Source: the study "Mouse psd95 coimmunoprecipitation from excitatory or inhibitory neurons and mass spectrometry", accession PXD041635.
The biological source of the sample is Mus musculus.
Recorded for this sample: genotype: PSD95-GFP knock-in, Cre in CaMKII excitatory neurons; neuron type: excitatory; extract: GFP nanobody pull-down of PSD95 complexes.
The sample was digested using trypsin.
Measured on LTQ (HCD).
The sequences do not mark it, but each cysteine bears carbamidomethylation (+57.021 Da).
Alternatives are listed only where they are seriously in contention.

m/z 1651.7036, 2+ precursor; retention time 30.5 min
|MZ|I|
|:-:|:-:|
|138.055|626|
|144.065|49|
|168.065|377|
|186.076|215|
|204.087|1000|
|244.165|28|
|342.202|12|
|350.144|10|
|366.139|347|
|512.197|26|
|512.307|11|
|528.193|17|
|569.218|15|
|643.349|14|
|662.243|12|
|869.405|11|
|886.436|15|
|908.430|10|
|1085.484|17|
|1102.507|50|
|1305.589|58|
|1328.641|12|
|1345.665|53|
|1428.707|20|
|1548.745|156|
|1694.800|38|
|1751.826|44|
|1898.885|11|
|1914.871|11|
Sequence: VELVAMNETDPK, glycosylated (about 1956 Da of glycan, composition uncertain), taking the precursor as the M+1 isotope peak, probability 90%
Observed mass: 3301.393 Da
Explained peaks:
HexNAc fragment oxonium 138.055
HexNAc fragment oxonium 144.065
HexNAc-2H2O oxonium 168.065
HexNAc-H2O oxonium 186.076
HexNAc oxonium 204.087
y2 244.165
b3 342.202
HexHexNAc oxonium 366.139
HexHexNAcFuc oxonium 512.197
b5 512.307
Hex2HexNAc oxonium 528.193
b6 643.349
b8-NH3 869.405
b8 886.436
b10-NH3 1085.484
b10 1102.507
Y0 1345.665
Y1 1548.745
Y1+Fuc 1694.800
Y2 1751.826